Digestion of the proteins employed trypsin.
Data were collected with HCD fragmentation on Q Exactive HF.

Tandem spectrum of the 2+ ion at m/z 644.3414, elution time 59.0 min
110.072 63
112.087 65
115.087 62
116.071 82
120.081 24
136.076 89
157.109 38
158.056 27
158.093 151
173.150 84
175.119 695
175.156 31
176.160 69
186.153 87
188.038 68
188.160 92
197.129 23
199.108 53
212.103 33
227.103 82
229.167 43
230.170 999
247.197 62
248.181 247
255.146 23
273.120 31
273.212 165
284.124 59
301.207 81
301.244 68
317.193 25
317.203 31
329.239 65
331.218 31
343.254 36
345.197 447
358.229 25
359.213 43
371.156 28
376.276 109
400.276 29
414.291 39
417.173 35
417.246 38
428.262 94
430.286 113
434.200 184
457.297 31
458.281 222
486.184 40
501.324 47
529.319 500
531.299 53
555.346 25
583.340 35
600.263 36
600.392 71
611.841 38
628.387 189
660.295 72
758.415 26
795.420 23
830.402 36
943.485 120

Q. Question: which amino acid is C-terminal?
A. Arginine, written R.

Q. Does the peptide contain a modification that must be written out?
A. Yes (a TMT 6/10/11-plex tag on the N-terminus).

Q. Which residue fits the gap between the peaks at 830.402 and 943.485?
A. gap=113.083; residue=leucine or isoleucine (L/I); residue mass=113.084

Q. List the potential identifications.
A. (tmt)-DIAVPEGSDR
Certainty: very high

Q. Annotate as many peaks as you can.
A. 112.087 -> imm. R-17; 157.109 -> y(1)-18; 158.093 -> y(1)-17; 175.119 -> y(1); 197.129 -> internal VP; 199.108 -> internal PE-28; 227.103 -> internal PE; 230.170 -> whole tag; 273.120 -> y(2)-17; 284.124 -> internal PEG; 317.203 -> a(1); 345.197 -> b(1); 371.156 -> internal PEGS; 417.173 -> y(4)-17; 430.286 -> a(2); 434.200 -> y(4); 458.281 -> b(2); 486.184 -> internal PEGSD; 501.324 -> a(3); 529.319 -> b(3); 600.392 -> a(4); 628.387 -> b(4); 660.295 -> y(6); 830.402 -> y(8); 943.485 -> y(9)

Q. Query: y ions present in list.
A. y1, y4, y6, y8 and y9.

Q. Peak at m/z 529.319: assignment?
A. Ion: b(3). m/z: 529.319. Corresponds to the first 3 residues (DIA), charge 1+.